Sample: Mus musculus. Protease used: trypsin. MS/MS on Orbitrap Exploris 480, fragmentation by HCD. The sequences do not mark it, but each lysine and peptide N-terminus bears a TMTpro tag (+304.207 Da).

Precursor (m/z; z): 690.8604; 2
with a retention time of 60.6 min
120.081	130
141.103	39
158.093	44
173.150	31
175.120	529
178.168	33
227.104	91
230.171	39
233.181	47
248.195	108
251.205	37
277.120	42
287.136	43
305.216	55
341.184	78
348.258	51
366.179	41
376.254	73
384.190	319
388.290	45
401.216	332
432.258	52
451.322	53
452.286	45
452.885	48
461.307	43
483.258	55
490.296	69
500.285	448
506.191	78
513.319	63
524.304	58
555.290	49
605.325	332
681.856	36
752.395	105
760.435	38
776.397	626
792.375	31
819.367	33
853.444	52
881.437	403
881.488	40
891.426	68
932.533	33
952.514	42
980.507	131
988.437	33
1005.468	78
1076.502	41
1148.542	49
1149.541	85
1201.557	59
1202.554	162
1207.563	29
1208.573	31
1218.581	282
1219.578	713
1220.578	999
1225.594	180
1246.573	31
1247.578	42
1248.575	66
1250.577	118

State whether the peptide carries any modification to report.
Negative.

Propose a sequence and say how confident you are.
ANDFEVPER
Reliability: confident

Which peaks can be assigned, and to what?
Imm-F (120.081), y1-NH3 (158.093), y1 (175.120), int(PE) (227.104), int(FE) (277.120), y2-NH3 (287.136), whole tag (305.216), a1 (348.258), b1 (376.254), y3-NH3 (384.190), y3 (401.216), y4-NH3 (483.258), b2 (490.296), y4 (500.285), int(NDFE) (506.191), b3 (605.325), precursor-H2O²⁺ (681.856), b4 (752.395), y6 (776.397), a5 (853.444), b5 (881.437), y7 (891.426), a6 (952.514), b6 (980.507), y8-NH3 (988.437), y8 (1005.468)